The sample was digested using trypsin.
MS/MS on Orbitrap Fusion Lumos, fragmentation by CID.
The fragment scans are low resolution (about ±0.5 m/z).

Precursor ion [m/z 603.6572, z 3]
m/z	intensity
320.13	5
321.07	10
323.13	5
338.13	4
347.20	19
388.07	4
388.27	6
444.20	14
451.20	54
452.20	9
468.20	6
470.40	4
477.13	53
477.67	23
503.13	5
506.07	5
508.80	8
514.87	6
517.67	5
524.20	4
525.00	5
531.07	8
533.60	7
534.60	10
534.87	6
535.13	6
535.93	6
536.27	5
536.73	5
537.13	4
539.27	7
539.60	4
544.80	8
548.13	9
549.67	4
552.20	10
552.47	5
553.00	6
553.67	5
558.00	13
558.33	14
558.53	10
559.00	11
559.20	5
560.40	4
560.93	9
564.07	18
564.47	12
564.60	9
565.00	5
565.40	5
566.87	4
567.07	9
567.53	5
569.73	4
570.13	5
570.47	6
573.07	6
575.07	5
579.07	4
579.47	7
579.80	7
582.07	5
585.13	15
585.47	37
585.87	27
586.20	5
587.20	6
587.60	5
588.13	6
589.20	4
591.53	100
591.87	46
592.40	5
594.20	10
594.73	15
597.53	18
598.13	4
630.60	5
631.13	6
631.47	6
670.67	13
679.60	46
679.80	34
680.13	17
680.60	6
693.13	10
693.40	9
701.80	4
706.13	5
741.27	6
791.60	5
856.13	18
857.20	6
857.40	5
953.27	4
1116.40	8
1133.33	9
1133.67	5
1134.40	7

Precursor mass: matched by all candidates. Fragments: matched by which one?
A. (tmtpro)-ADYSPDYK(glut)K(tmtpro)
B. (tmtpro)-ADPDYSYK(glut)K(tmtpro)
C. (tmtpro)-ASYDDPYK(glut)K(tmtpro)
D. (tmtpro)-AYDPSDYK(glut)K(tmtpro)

(tmtpro)-ASYDDPYK(glut)K(tmtpro), candidate C.

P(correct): 90%
Explained peaks: [(451.20, "y(1)"), (477.13, "y(4)^2 or b(6)^2"), (679.60, "b(8)^2"), (591.87, "y(6)^2"), (347.20, "y(2)^2"), (856.13, "b(5) or y(3)"), (597.53, "precursor-H2O^3"), (558.33, "b(7)^2"), (670.67, "b(8)-H2O^2"), (693.13, "y(2)"), (534.60, "y(5)^2"), (452.20, "y(1) 13C"), (1116.40, "b(7)"), (741.27, "b(4)"), (598.13, "a(3)")]